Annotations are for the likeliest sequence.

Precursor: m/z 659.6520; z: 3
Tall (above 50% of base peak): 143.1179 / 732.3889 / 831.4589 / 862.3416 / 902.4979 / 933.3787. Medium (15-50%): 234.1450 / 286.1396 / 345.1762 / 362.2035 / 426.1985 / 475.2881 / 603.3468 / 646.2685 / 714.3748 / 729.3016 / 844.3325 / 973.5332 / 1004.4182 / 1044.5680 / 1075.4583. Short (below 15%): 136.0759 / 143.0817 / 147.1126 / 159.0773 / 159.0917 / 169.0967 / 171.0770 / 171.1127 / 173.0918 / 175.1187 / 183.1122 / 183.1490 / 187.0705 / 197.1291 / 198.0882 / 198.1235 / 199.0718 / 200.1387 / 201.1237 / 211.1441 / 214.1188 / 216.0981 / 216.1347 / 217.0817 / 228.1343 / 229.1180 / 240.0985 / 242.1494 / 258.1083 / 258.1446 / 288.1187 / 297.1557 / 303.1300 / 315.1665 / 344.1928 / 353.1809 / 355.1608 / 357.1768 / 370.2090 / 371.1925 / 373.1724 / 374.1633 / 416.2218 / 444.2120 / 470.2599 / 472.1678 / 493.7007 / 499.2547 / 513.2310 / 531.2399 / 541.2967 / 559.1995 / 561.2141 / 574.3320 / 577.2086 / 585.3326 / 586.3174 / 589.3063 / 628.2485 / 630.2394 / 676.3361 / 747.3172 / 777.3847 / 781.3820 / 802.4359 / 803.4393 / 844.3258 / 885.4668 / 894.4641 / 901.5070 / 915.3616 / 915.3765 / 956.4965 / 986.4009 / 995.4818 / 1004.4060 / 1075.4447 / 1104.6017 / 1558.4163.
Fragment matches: 147.11 [y1 +K] | 234.15 [y2 +S] | 362.20 [y3 +Q] | 475.29 [y4 +L] | 603.35 [y5 +Q] | 732.39 [y6 +E] | 831.46 [y7 +V] | 902.50 [y8 +A] | 973.53 [y9 +A] | 1044.57 [y10 +A] | 171.11 [b1 +(cam)-I] | 286.14 [b2 +D] | 373.17 [b3 +S] | 444.21 [b4 +A] | 531.24 [b5 +S] | 646.27 [b6 +D] | 747.32 [b7 +T] | 862.34 [b8 +D] | 933.38 [b9 +A] | 1004.42 [b10 +A] | 1075.46 [b11 +A] | 216.13 [y2-H2O] | 344.19 [y3-H2O] | 173.09 [y3-NH3++] | 585.33 [y5-H2O] | 586.32 [y5-NH3] | 714.37 [y6-H2O] | 885.47 [y8-NH3] | 355.16 [b3-H2O] | 426.20 [b4-H2O] | 513.23 [b5-H2O] | 729.30 [b7-H2O] | 844.33 [b8-H2O] | 915.36 [b9-H2O] | 986.40 [b10-H2O] | 143.12 [a1] | 258.14 [a2] | 345.18 [a3] | 143.08 [int(AA)] | 159.08 [int(SA)] | 187.07 [int(DA)] | 198.09 [int(QS-H2O)] | 199.07 [int(DT-H2O)] | 201.12 [int(VE-CO)] | 214.12 [int(AAA)] | 216.10 [int(QS)] | 217.08 [int(DT)] | 229.12 [int(VE)] | 240.10 [int(EQ-H2O)] | 242.15 [int(QL)] | 258.11 [int(EQ)] | 288.12 [int(TDA)] | 353.18 [int(EQL-H2O)] | 357.18 [int(VEQ)] | 370.21 [int(QLQ)] | 371.19 [int(EQL)] | 470.26 [int(VEQL)] | 499.25 [int(EQLQ)]
Leading candidate: (cam)-IDSASDTDAAAAVEQLQSK - strong, 90%
Formula: C80H133N23O35 | Precursor mass error: +0.4 ppm | Intensity explained: 82% | Bonds covered: 18 of 18 | Organism: Verticillium dahliae | Order not shown by the fragments: none

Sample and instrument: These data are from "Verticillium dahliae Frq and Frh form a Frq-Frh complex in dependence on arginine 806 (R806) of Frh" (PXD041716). organism=Verticillium dahliae JR2. Sample conditions: strain: JR2; material: mycelium; medium: simulated xylem medium; time: 2 days; extract: GFP pull-down eluate. Enzyme used for proteolysis: trypsin. Instrument of acquisition: Q Exactive HF. Fragments with a clear isotope pattern were recalculated as singly charged ions.